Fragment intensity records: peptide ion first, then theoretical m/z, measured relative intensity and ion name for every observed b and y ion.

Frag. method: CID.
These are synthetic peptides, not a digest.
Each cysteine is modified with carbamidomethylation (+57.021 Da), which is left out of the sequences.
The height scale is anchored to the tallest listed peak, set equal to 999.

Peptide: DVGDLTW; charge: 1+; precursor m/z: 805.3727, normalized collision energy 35
272.124 20 b3
306.145 40 y2
387.151 140 b4
419.229 40 y3
500.235 440 b5
591.277 90 y5
601.283 999 b6

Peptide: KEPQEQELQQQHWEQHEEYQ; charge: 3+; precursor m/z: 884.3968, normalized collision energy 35
258.145 20 b2
310.140 70 y2
355.198 20 b3
483.256 30 b4
568.225 20 y4
612.299 40 b5
643.265 30 y9(2+)
683.833 20 b11(2+)
705.284 70 y5
707.295 10 y10(2+)
740.357 20 b6
752.363 120 b12(2+)
771.324 60 y11(2+)
833.342 40 y6
845.403 160 b13(2+)
869.400 120 b7
891.895 30 y13(2+)
909.924 130 b14(2+)
956.416 60 y14(2+)
962.385 50 y7
973.953 150 b15(2+)
982.484 60 b8
1020.446 70 y15(2+)
1042.483 300 b16(2+)
1084.967 50 y16(2+)
1107.004 270 b17(2+)
1110.543 60 b9
1148.464 100 y8
1171.525 559 b18(2+)
1197.523 999 y18(2+)
1238.601 30 b10
1253.057 420 b19(2+)
1262.044 120 y19(2+)
1285.523 50 y9
1366.660 20 b11
1413.582 10 y10
1541.640 30 y11

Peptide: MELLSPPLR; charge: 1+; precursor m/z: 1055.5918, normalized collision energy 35
482.309 200 y4
569.341 50 y5
671.343 10 b6
682.425 50 y6
768.396 10 b7
795.509 999 y7
881.480 20 b8
924.551 20 y8

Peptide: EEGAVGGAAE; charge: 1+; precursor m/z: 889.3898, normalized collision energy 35
259.092 20 b2
387.151 20 b4
404.178 110 y5
486.219 80 b5
503.246 100 y6
543.241 30 b6
574.283 30 y7
600.262 30 b7
631.305 120 y8
671.299 270 b8
742.337 999 b9
760.347 20 y9

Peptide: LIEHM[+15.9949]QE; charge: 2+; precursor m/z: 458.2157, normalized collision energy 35
148.060 120 y1
227.175 400 b2
276.119 40 y2
345.132 80 y5(2+)
356.218 60 b3
384.689 260 b6(2+)
401.674 100 y6(2+)
423.154 80 y3
493.277 40 b4
560.213 140 y4
640.312 160 b5
689.256 999 y5
768.371 360 b6
802.340 100 y6

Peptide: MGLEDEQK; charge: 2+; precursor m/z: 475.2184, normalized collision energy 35
147.113 20 y1
189.069 200 b2
275.171 80 y2
302.153 220 b3
381.187 120 y6(2+)
404.214 90 y3
409.698 30 y7(2+)
431.196 120 b4
519.241 350 y4
546.223 120 b5
648.284 659 y5
675.265 70 b6
761.368 420 y6
803.324 60 b7
818.389 999 y7

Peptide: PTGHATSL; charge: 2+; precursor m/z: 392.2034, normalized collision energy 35
132.102 241 y1
197.098 22 b4(2+)
199.108 110 b2
219.134 867 y2
232.616 77 b5(2+)
256.129 11 b3
283.140 483 b6(2+)
293.153 22 y6(2+)
320.182 220 y3
326.656 999 b7(2+)
343.677 11 y7(2+)
464.225 483 b5
528.278 11 y5
565.273 593 b6
585.299 241 y6
652.305 417 b7
686.347 252 y7

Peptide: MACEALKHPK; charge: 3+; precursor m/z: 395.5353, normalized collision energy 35
203.085 20 b2
244.166 40 y2
347.224 30 y6(2+)
363.116 10 b3
381.224 30 y3
402.691 10 b7(2+)
471.220 30 b8(2+)
492.158 220 b4
519.747 10 b9(2+)
527.279 999 y9(2+)

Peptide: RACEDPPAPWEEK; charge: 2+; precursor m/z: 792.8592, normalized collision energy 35
517.219 30 b4
590.764 20 b10(2+)
591.277 10 y4
632.246 999 b5
655.285 10 b11(2+)
688.330 100 y5
719.806 20 b12(2+)
729.298 60 b6
759.367 20 y6
856.420 10 y7
897.388 130 b8
953.473 889 y8
1180.520 20 b10
1309.563 40 b11
1438.606 50 b12

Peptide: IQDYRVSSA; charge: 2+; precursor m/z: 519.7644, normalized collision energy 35
177.087 50 y2
242.150 250 b2
264.119 30 y3
357.177 90 b3
363.187 40 y4
388.208 10 b6(2+)
399.193 10 y7(2+)
431.725 100 b7(2+)
463.222 180 y8(2+)
475.241 130 b8(2+)
676.341 60 b5
682.352 140 y6
775.410 100 b6
797.379 999 y7
862.442 140 b7
925.437 60 y8

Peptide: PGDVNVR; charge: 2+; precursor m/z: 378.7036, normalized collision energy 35
155.081 140 b2
175.119 110 y1
244.153 10 y4(2+)
270.108 230 b3
274.187 70 y2
330.177 170 y6(2+)
369.177 290 b4
388.230 230 y3
483.220 30 b5
487.299 270 y4
582.288 40 b6
602.326 470 y5
659.347 999 y6